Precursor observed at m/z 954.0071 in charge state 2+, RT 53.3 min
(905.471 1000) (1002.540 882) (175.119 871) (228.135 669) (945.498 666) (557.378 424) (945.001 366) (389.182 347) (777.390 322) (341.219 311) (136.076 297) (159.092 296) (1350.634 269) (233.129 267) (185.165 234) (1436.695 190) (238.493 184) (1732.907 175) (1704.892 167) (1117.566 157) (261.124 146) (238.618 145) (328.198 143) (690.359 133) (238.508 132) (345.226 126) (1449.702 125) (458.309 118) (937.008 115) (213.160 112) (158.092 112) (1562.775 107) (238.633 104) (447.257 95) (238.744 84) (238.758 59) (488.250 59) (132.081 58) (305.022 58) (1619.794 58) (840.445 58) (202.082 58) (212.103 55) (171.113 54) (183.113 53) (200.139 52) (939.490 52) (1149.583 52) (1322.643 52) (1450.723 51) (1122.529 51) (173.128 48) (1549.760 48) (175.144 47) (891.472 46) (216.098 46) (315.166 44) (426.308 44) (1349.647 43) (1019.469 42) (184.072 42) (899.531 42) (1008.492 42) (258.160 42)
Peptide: LNIISNLDCVNEVIGIR and a sodium ion in place of a proton (+21.982 Da), position not fixed by the fragments [highly likely]
Measured neutral mass: 1906.000 Da
Annotated peaks:
(905.471 1000)(b8+) (1002.540 882)(y9+) (175.119 871)(y1+) (228.135 669)(b2+) (945.498 666)(precursor-NH3++) (557.378 424)(y5+) (945.001 366)(precursor-H2O++) (389.182 347)(n/a) (777.390 322)(n/a) (341.219 311)(b3+) (136.076 297)(n/a) (159.092 296)(n/a) (1350.634 269)(b12+) (233.129 267)(n/a) (185.165 234)(int(VI-CO)) (1436.695 190)(y13-NH3+) (238.493 184)(n/a) (1732.907 175)(b16+) (1704.892 167)(a16+) (1117.566 157)(n/a) (261.124 146)(n/a) (238.618 145)(n/a) (328.198 143)(y3-NH3+) (690.359 133)(n/a) (238.508 132)(n/a) (345.226 126)(y3+) (1449.702 125)(b13+) (458.309 118)(y4+) (937.008 115)(n/a) (213.160 112)(int(VI)) (158.092 112)(y1-NH3+) (1562.775 107)(b14+) (238.633 104)(n/a) (447.257 95)(n/a) (238.744 84)(n/a) (238.758 59)(n/a) (488.250 59)(n/a) (132.081 58)(n/a) (305.022 58)(n/a) (1619.794 58)(n/a) (840.445 58)(y15++) (202.082 58)(int(SN)) (212.103 55)(n/a) (171.113 54)(int(IG)) (183.113 53)(n/a) (200.139 52)(a2+) (939.490 52)(n/a) (1149.583 52)(n/a) (1322.643 52)(a12+) (1450.723 51)(n/a) (1122.529 51)(y10-NH3+) (173.128 48)(n/a) (1549.760 48)(y14-NH3+) (175.144 47)(n/a) (891.472 46)(n/a) (216.098 46)(n/a) (315.166 44)(int(ISN)) (426.308 44)(n/a) (1349.647 43)(y12-NH3+) (1019.469 42)(n/a) (184.072 42)(int(SN-H2O)) (899.531 42)(y8+) (1008.492 42)(n/a) (258.160 42)(n/a)

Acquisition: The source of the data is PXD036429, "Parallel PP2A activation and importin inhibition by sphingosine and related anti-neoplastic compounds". Species: Mus musculus. Enzyme: trypsin. Instrument and fragmentation method: Q Exactive HF, HCD.